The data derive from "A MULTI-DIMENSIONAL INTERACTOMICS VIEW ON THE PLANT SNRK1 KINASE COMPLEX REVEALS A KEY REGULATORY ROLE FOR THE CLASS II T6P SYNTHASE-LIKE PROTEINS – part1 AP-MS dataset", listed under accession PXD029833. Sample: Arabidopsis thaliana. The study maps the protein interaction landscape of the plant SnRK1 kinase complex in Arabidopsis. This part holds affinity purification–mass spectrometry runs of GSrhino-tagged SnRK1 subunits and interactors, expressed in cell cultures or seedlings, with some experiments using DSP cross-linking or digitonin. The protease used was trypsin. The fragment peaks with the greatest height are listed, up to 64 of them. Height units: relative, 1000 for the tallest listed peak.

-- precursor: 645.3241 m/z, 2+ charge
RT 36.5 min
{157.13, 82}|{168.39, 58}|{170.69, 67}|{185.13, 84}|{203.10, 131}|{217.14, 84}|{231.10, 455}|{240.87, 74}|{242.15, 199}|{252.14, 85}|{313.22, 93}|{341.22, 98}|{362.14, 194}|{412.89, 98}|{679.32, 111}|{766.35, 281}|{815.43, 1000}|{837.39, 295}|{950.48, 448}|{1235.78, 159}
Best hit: TEMIPTEEALR
P(correct): 90%
Molecular formula: C54H92N14O20S; Calculated monoisotopic mass: 1288.6333 Da; Bond coverage: 3 of 10; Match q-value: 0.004; Neutral mass: 1288.634 Da; Order not shown by the fragments: T1-E2, P5-R11
What each peak is:
y7 815.43
b2 231.10
b3 362.14
a2 203.10
internal AL 185.13
internal AL-28 157.13